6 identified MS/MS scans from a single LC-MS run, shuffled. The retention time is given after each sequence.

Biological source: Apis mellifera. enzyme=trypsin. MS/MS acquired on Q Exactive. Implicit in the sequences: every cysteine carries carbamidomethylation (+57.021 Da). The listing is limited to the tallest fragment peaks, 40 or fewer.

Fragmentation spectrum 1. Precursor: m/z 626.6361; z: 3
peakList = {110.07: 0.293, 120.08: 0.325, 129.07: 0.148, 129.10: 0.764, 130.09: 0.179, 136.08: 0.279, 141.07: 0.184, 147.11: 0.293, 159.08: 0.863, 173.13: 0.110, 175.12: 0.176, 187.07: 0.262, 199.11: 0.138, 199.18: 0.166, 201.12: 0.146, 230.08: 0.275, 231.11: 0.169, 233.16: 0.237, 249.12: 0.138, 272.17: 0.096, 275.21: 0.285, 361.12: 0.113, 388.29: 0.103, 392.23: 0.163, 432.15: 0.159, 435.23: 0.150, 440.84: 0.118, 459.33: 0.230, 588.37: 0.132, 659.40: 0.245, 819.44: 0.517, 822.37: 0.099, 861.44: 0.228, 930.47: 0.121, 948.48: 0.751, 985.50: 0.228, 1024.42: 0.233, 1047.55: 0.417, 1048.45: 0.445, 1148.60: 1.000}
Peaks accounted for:
- 147.11: y1 +K
- 275.21: y2 +K
- 388.29: y3 +I
- 459.33: y4 +A
- 588.37: y5 +E
- 659.40: y6 +A
- 819.44: y7 +C
- 948.48: y8 +E
- 1047.55: y9 +V
- 1148.60: y10 +T
- 187.07: b2 +DA
- 129.10: y1-H2O
- 130.09: y1-NH3
- 930.47: y8-H2O
- 159.08: a2
- 173.13: int. VT-CO
- 201.12: int. VT
- 230.08: int. ND
- 361.12: int. ECA
- 432.15: int. CAEA
Assignment: DATNDNVTVECAEAIKK
Confidence in the match: 99%
Alternatives: none close
Elution time: 22.4 minutes

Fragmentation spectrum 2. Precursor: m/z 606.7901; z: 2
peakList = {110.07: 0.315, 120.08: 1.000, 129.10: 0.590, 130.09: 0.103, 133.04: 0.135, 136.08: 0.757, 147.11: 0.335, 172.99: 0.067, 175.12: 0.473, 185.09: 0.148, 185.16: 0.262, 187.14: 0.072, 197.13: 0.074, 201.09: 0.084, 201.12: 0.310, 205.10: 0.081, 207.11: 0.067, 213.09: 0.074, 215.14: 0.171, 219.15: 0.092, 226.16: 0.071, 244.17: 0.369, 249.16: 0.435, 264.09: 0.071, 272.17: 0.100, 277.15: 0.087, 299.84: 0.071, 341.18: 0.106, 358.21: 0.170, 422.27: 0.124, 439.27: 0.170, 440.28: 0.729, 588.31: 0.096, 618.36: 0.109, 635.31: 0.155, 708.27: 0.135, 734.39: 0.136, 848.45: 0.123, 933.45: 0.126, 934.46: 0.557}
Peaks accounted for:
- 147.11: y1 +K
- 244.17: y2 +P
- 358.21: y3 +N
- 618.36: y5 +FI
- 848.45: y7 +TE
- 205.10: b2 +FG
- 129.10: y1-H2O
- 130.09: y1-NH3
- 226.16: y2-H2O
- 341.18: y3-NH3
- 120.08: imm. F
- 133.04: imm. C(cam)
Assignment: FGCTEFINPK
Confidence in the match: 99%
Alternatives: none close
Elution time: 31.6 minutes

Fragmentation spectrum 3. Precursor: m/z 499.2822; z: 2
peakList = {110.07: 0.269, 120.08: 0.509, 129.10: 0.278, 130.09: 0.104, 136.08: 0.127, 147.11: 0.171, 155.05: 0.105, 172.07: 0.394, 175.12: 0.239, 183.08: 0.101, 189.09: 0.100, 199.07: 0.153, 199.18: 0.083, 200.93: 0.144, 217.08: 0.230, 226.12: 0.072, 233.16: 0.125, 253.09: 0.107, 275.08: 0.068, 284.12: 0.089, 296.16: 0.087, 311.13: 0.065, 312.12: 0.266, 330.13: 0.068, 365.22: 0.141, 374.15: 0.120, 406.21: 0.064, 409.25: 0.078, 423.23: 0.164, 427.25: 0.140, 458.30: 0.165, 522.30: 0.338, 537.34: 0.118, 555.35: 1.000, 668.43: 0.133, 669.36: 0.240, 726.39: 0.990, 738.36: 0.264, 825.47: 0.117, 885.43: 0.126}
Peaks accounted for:
- 147.11: y1 +K
- 458.30: y4 +PTL
- 555.35: y5 +P
- 668.43: y6 +L
- 330.13: b3 +[Acetyl]-ASE
- 738.36: b7
- 129.10: y1-H2O
- 130.09: y1-NH3
- 537.34: y5-H2O
- 183.08: b2-H2O
- 312.12: b3-H2O
- 296.16: int. PPT
- 409.25: int. LPPT
Assignment: [Acetyl]-ASELPPTLK
Confidence in the match: 99%
Alternatives: none close
Elution time: 37.6 minutes

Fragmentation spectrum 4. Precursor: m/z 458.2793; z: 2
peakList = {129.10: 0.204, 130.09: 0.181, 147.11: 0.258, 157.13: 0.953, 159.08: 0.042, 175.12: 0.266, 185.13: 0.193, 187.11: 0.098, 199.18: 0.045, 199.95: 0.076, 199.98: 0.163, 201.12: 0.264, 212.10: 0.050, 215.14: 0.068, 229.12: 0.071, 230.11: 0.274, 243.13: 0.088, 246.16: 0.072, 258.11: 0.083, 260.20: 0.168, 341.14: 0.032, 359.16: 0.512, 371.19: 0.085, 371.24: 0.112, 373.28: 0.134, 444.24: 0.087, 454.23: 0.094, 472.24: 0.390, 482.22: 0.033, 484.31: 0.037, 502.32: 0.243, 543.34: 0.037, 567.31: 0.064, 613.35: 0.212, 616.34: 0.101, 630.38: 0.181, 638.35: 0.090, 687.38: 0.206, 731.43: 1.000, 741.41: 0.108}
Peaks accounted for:
- 147.11: y1 +K
- 260.20: y2 +I
- 373.28: y3 +L
- 502.32: y4 +E
- 630.38: y5 +Q
- 731.43: y6 +T
- 185.13: b2 +AL
- 129.10: y1-H2O
- 130.09: y1-NH3
- 484.31: y4-H2O
- 613.35: y5-NH3
- 638.35: b6-H2O
- 157.13: a2
- 212.10: int. TQ-H2O
- 215.14: int. LT
- 230.11: int. TQ
- 243.13: int. EL
- 258.11: int. QE
- 341.14: int. TQE-H2O
- 359.16: int. TQE
- 371.19: int. QEL
- 472.24: int. LTQE
Assignment: ALTQELIK
Confidence in the match: 99%
Alternatives: none close
Elution time: 21.9 minutes

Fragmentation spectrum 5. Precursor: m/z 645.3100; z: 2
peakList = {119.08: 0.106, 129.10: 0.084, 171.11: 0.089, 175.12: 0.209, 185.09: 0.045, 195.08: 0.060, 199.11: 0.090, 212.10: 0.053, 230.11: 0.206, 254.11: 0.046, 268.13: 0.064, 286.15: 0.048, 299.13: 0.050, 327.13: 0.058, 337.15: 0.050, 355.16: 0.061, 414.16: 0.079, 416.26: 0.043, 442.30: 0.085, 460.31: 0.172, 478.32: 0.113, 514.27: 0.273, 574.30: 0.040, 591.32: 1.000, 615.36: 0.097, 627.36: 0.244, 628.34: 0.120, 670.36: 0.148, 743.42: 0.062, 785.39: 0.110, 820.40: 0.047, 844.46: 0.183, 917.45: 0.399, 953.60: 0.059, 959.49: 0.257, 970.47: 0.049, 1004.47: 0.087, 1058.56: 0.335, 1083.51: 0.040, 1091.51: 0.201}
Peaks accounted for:
- 175.12: y1 +R
- 591.32: y5
- 820.40: y7 +ND
- 917.45: y8 +P
- 1004.47: y9 +S
- 1091.51: y10 +S
- 199.11: b2 +TP
- 574.30: y5-NH3
- 268.13: b3-H2O
- 355.16: b4-H2O
- 171.11: a2
- 185.09: int. PS
- 212.10: int. PN
- 299.13: int. SPN
- 327.13: int. PND
- 414.16: int. SPND
Assignment: TPSSPNDPGYVR
Confidence in the match: 99%
Alternatives: none close
Elution time: 12.0 minutes

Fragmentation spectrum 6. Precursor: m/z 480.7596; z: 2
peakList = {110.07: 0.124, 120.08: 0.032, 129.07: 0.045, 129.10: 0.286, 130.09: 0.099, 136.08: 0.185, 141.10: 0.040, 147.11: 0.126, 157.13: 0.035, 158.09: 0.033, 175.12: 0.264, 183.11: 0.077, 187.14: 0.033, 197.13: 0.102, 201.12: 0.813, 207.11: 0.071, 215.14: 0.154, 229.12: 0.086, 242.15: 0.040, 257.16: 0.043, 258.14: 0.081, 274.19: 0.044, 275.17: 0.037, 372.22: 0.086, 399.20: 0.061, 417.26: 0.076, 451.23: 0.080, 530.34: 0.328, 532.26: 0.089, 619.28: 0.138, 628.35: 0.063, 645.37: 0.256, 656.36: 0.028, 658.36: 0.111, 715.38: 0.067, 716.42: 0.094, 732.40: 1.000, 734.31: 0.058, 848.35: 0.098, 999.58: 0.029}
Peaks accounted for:
- 175.12: y1 +R
- 417.26: y3 +NK
- 530.34: y4 +I
- 645.37: y5 +D
- 732.40: y6 +S
- 229.12: b2 +DL
- 158.09: y1-NH3
- 257.16: y4-NH3++
- 201.12: a2
Assignment: DLSDINKR
Confidence in the match: 99%
Alternatives: none close
Elution time: 10.9 minutes